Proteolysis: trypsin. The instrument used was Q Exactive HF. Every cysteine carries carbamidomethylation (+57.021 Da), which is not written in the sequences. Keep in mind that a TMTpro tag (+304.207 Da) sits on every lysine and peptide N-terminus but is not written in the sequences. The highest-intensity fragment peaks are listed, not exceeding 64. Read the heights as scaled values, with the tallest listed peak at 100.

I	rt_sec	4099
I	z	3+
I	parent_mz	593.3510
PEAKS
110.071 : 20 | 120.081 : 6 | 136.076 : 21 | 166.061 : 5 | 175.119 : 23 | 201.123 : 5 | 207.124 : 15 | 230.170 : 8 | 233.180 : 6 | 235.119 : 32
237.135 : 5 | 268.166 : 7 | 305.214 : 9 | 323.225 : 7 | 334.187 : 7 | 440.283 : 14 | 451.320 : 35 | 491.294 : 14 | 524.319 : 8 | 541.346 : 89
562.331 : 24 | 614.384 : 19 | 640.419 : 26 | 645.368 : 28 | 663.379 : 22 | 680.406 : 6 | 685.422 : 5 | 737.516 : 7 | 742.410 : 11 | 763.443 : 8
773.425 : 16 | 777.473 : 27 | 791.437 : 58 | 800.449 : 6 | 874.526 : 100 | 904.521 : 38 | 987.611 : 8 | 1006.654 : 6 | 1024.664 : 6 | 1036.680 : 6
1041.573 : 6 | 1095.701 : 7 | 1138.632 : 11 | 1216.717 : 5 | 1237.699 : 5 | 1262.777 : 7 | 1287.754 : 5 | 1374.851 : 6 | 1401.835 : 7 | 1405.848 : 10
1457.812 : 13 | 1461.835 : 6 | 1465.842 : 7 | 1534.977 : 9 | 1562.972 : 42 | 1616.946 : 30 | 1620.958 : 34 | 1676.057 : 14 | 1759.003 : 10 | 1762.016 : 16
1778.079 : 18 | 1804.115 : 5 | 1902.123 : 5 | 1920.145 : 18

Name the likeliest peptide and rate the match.
WATQLPHVPVAVR
Conf.: confident

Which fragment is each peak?
immonium H	110.071
y1	175.119
int(PH-28)	207.124
int(PH)	235.119
int(HV)	237.135
int(PVA)	268.166
tag ion	305.214
int(PHV)	334.187
b1	491.294
y5-17	524.319
y5	541.346
b2	562.331
y6	640.419
b3-18	645.368
b3	663.379
a4	763.443
b4-18	773.425
y7	777.473
b4	791.437
y8	874.526
b5	904.521
y9	987.611
b7	1138.632
y11	1216.717
b8	1237.699
y12	1287.754

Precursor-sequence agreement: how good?
The theoretical m/z is 593.3514, which gives an error of -0.7 ppm.

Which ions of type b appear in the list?
b1, b2, b3, b4, b5, b7 and b8.